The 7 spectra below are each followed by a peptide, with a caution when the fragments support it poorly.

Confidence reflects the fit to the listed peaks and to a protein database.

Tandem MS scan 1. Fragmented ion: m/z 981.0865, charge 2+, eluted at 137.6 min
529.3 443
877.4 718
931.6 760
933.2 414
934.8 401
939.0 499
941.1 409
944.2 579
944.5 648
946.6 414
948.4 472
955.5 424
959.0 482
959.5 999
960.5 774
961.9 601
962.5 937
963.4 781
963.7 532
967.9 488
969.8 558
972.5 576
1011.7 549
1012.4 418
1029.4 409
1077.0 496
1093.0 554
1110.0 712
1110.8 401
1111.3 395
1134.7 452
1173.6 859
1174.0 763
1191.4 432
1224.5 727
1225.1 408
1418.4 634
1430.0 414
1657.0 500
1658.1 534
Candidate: [iTRAQ8plex]-GGLLTNAQLLFGPTVR
Chance of being right: 0.60
Not ruled out: [iTRAQ8plex]-QLETVAARLSVSLLR as its M+1 isotope, probability 0.15
More than one peptide fits the precursor and some of the fragments.
Observed mass: 1960.158 Da
Marked peaks, assuming the first: y(5) (529.3), b(7) (931.6), p-H2O++ (972.5), y(13) (1430.0)

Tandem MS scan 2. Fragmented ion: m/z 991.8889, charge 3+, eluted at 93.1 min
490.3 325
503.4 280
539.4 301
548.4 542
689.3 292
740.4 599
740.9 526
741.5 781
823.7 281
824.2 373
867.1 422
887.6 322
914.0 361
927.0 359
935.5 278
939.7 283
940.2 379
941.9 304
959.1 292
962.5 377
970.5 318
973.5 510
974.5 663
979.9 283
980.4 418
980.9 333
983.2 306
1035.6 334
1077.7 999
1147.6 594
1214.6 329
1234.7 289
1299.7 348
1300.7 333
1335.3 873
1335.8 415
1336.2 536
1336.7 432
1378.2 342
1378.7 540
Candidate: [iTRAQ8plex]-AAMEVEVLSTSTGTSQPK[iTRAQ8plex]PK[iTRAQ8plex]
Chance of being right: 0.90
Not ruled out: none in contention
PTMs: an iTRAQ 8-plex tag on the N-terminus, an iTRAQ 8-plex tag on K18 and an iTRAQ 8-plex tag on K20 | Elemental formula: C108[13C]21H221N32[15N]3O41S | Calculated monoisotopic mass: 2972.6621 Da | Protein match: RCG48016, isoform CRA_c (C1h11orf98, A6HZX0) | Observed mass: 2972.645 Da
Marked peaks: y(2) (548.4), b(4)-H2O (689.3), y(19)+++ (867.1), y(12)++ (914.0), b(6) (935.5), y(13)++ (970.5), y(3) (980.4), y(4) (1077.7), b(8) (1147.6), b(9) (1234.7), y(19)++ (1299.7), b(10) (1335.8)

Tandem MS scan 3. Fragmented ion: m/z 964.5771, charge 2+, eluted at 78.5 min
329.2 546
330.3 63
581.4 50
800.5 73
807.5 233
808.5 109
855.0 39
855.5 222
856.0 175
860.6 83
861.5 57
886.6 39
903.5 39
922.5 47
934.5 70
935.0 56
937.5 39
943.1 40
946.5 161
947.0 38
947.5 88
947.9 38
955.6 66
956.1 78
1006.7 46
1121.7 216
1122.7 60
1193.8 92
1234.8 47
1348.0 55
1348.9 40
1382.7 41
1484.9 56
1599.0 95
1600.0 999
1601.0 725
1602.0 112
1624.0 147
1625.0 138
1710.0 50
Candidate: [iTRAQ8plex]-GIVK[iTRAQ8plex]DIIHDPGR
Chance of being right: 0.99
Not ruled out: none in contention
PTMs: an iTRAQ 8-plex tag on the N-terminus and an iTRAQ 8-plex tag on K4 | Elemental formula: C72[13C]14H146N24[15N]2O23 | Calculated monoisotopic mass: 1927.1465 Da | Observed mass: 1927.140 Da
Marked peaks: y(3) (329.2), y(5) (581.4), b(9)++ (800.5), y(7) (807.5), y(7) iso1 (808.5), y(8) (922.5), p-H2O++ (955.6), b(4) (1006.7), b(5) (1121.7), b(5) iso1 (1122.7), b(6) (1234.8), b(7) (1348.0), b(7) iso1 (1348.9), b(8) (1484.9), b(9) (1600.0), b(9) iso1 (1601.0)

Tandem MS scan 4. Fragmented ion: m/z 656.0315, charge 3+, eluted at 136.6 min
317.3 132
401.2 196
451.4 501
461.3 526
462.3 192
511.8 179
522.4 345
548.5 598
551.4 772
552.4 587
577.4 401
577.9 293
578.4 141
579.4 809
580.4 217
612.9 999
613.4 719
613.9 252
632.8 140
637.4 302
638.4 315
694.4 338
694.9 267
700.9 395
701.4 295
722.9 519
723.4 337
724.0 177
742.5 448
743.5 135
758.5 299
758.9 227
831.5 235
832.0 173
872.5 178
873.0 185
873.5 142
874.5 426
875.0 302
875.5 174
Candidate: [iTRAQ8plex]-YSALILGMAYGAK[iTRAQ8plex]
Chance of being right: 0.90
Not ruled out: none in contention
PTMs: an iTRAQ 8-plex tag on the N-terminus and an iTRAQ 8-plex tag on K13 | Elemental formula: C77[13C]14H148N20[15N]2O23S | Calculated monoisotopic mass: 1965.1219 Da | Protein match: ATP synthase F(0) complex subunit e, mitochondrial (Atp5me, P29419) | Observed mass: 1965.073 Da
Marked peaks: y(1) (451.4), b(7)++ (511.8), y(2) (522.4), b(8)++ (577.4), y(3) (579.4), y(3) iso1 (580.4), b(9)++ (612.9), b(10)++ (694.4), b(11)++ (722.9), y(4) (742.5), y(4) iso1 (743.5), b(12)++ (758.5)

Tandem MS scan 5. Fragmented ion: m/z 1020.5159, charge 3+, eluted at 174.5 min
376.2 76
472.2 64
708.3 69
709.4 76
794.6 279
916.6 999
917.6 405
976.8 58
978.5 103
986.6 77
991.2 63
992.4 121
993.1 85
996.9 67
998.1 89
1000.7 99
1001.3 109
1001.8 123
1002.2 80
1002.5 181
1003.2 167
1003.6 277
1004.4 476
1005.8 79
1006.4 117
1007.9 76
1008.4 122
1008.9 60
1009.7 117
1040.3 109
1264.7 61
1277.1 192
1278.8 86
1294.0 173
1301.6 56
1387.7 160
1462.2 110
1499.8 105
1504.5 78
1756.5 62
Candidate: [iTRAQ8plex]-APSYGAGELLDFSLADAVNQEFLATR
Chance of being right: 0.60
Not ruled out: none in contention
Observed mass: 3058.526 Da
Marked peaks: b(1) (376.2), y(8) (978.5), b(17)++ (992.4), y(18)-H2O++ (1003.2), y(24)++ (1294.0)

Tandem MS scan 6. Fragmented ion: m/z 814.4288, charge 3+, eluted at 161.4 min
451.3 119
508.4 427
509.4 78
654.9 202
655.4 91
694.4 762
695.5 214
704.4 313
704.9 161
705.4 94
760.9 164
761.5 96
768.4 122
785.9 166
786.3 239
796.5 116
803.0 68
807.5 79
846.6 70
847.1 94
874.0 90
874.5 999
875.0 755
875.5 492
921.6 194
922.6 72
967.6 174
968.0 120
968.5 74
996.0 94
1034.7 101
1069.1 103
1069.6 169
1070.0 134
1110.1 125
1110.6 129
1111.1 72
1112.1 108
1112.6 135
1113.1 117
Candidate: [iTRAQ8plex]-GLSDGEWQMVLNIWGK[iTRAQ8plex]
Chance of being right: 0.90
Not ruled out: none in contention
PTMs: an iTRAQ 8-plex tag on the N-terminus and an iTRAQ 8-plex tag on K16 | Elemental formula: C97[13C]14H173N27[15N]2O30S | Calculated monoisotopic mass: 2440.3034 Da | Protein match: Myoglobin (Mb, Q9QZ76) | Observed mass: 2440.265 Da
Marked peaks: y(1) (451.3), y(2) (508.4), y(2) iso1 (509.4), b(9)++ (654.9), y(3) (694.4), y(3) iso1 (695.5), b(10)++ (704.4), b(11)++ (760.9), y(4) (807.5), b(13)++ (874.5), y(5) (921.6), y(5) iso1 (922.6), b(14)++ (967.6), b(15)++ (996.0), y(6) (1034.7)

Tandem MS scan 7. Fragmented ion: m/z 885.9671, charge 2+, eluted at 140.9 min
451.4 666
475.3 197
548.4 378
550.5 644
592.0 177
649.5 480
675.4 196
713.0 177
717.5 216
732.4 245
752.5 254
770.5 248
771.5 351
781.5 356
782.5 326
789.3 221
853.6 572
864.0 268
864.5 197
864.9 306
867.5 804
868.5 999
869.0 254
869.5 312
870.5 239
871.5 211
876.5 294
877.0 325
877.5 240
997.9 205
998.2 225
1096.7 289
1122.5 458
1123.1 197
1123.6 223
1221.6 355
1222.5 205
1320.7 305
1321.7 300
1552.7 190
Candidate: [Acetyl]-MMLGAEGGEGFVVK[iTRAQ8plex]
Chance of being right: 0.99
Not ruled out: none in contention
PTMs: acetylation on the N-terminus and an iTRAQ 8-plex tag on K14 | Elemental formula: C71[13C]7H127N18[15N]O23S2 | Calculated monoisotopic mass: 1769.8999 Da | Observed mass: 1769.920 Da
Marked peaks: y(1) (451.4), b(4) (475.3), y(2) (550.5), y(3) (649.5), b(6) (675.4), b(7) (732.4), b(8) (789.3), y(5) (853.6), p-H2O++ (877.0), y(8) (1096.7), b(11) (1122.5), b(12) (1221.6), b(12) iso1 (1222.5), b(13) (1320.7), b(13) iso1 (1321.7)

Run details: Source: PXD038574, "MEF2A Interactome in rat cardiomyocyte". The sample analysed here came from Rattus norvegicus. Anti-Flag magnetic bead IP, acidic elution, trypsin digestion, iTRAQ 6-plex labelling, pooled, C18 desalting and high-pH reversed-phase fractionation; nano-LC C18 on Orbitrap Fusion with SPS-MS3 quantification. Conditions of this sample: strain: Sprague Dawley; material: primary neonatal cardiomyocytes; treatment: anti-Flag immunoprecipitation; medium: DMEM/F12 with 10% fetal bovine serum; mixed conditions: 3 Flag-MEF2A transfected and 3 non-transfected control IPs. Enzyme: trypsin. For these measurements the instrument was Orbitrap Fusion and fragmentation was done by CID. Fragment tolerance: 0.5 m/z.